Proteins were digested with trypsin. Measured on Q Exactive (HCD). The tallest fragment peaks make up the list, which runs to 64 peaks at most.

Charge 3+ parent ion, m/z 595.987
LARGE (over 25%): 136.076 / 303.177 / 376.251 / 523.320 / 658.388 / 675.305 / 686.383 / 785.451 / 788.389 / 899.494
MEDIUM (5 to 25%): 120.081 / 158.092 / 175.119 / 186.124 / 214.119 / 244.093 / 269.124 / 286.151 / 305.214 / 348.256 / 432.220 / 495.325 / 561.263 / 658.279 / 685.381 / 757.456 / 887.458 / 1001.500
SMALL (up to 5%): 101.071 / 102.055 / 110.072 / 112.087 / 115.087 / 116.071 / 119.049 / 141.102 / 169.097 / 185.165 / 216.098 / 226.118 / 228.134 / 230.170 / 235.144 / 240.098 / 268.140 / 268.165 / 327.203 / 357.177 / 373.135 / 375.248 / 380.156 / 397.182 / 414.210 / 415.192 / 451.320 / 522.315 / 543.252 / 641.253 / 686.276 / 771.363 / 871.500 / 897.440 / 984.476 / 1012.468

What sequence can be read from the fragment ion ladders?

The precursor appears at m/z 595.987 with charge 3+; its neutral mass is 1784.939 Da.

For the y series, read from the C-terminus and start from water plus a proton (19.018):
y1 175.119: +156.101 = R
y2 303.177: +128.058 = Q
y3 432.220: +129.043 = E
y4 561.263: +129.043 = E
y5 675.305: +114.042 = N
y6 788.389: +113.084 = L/I
y7 887.458: +99.069 = V
y8 1001.500: +114.042 = N
From the last y ion to the intact peptide (MH+): 784.45 = an unresolved gap

b ladder from the N-terminus, baseline proton = 1.007:
b1 376.251: +375.244 = A with the terminal +304.21
b2 523.320: +147.069 = F
b3 686.383: +163.063 = Y
b4 785.451: +99.068 = V
b5 899.494: +114.043 = N

The peptide (tmtpro)-AFYVNVLNEEQR is the match, with a theoretical mass of 1784.938 Da. The mass differences alone cannot distinguish L from I.

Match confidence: 99%
Annotation: 101.07 -> Q immonium, 102.06 -> E immonium, 112.09 -> R-NH3 immonium, 120.08 -> F immonium, 136.08 -> Y immonium, 158.09 -> y1-NH3+, 175.12 -> y1+, 186.12 -> internal VN-CO, 214.12 -> internal VN, 216.10 -> internal NE-CO, 228.13 -> internal LN, 244.09 -> internal NE, 286.15 -> y2-NH3+, 303.18 -> y2+, 305.21 -> cleaved tag, 327.20 -> internal NVL, 348.26 -> a1+, 357.18 -> internal LNE, 373.14 -> internal NEE, 376.25 -> b1+, 414.21 -> y3-H2O+, 415.19 -> y3-NH3+, 432.22 -> y3+, 495.33 -> a2+, 523.32 -> b2+, 543.25 -> y4-H2O+, 561.26 -> y4+, 658.28 -> y5-NH3+, 658.39 -> a3+, 675.31 -> y5+, 686.38 -> b3+, 757.46 -> a4+, 771.36 -> y6-NH3+, 785.45 -> b4+, 788.39 -> y6+, 871.50 -> a5+, 887.46 -> y7+, 899.49 -> b5+, 984.48 -> y8-NH3+, 1001.50 -> y8+